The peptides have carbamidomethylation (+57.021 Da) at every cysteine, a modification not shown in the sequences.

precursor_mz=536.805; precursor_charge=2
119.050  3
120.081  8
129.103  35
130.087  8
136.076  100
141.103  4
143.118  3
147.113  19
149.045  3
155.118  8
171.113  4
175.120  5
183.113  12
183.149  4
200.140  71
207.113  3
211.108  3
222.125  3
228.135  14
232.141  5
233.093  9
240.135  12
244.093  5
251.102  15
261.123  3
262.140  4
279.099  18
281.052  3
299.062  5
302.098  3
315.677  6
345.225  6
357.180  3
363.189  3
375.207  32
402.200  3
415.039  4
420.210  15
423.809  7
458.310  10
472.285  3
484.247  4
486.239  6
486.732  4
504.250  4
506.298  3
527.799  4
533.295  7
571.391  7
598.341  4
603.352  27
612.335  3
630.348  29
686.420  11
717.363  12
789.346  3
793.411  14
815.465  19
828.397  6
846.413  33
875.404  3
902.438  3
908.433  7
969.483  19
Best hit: EKEDIILGR - 0.90
Modified residues: none; Chemical formula: C46H81N13O16; Theoretical neutral mass: 1071.5924 Da; Intensity explained: 12%; Bonds covered: 8 of 8; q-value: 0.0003; Measured neutral mass: 1071.595 Da; Order not shown by the fragments: none
Annotation: 815.465: y7; 240.135: b2-H2O; 686.420: y6; 458.310: y4; 571.391: y5; 345.225: y3; 175.120: y1; 232.141: y2; 527.799: precursor-H2O++; 472.285: y8++

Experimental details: Peptides were produced with trypsin as the protease. Precursor fragmentation: HCD.